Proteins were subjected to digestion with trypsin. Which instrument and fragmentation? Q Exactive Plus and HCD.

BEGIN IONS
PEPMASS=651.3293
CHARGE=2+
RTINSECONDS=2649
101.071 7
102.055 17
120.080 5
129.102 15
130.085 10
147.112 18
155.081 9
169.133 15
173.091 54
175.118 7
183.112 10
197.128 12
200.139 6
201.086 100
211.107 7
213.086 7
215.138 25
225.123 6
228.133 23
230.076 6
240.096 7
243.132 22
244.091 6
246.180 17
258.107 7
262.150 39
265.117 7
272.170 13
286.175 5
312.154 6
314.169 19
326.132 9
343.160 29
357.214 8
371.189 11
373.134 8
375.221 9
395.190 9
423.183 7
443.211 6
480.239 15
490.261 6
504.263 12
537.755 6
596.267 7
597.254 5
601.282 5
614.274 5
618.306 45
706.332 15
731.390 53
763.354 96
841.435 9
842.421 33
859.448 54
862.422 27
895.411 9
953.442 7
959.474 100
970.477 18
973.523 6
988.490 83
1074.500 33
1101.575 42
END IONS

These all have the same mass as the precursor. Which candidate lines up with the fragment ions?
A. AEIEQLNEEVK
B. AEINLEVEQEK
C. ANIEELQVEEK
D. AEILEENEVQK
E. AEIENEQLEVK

Answer: A
The b and y ions that match come to 12 for A, 5 for B, 2 for C, 5 for D and 9 for E.

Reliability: high
Marked peaks: 201.086 b2+, 988.490 y8+, 859.448 y7+, 173.091 a2+, 731.390 y6+, 618.306 y5+, 1101.575 y9+, 842.421 y7-NH3+, 215.138 internal EI-CO, 228.133 internal LN, 243.132 internal EI, 314.169 b3+, 147.112 y1+, 970.477 y8-H2O+, 102.055 E immonium, 246.180 y2+, 129.102 y1-H2O+, 504.263 y4+, 371.189 internal IEQ, 130.085 y1-NH3+, 375.221 y3+, 841.435 y7-H2O+, 373.134 internal NEE, 357.214 y3-H2O+, 258.107 internal EQ, 240.096 internal EQ-H2O, 101.071 Q immonium, 244.091 internal NE, 443.211 b4+, 225.123 internal EI-H2O, 200.139 internal LN-CO, 286.175 a3+, 601.282 y5-NH3+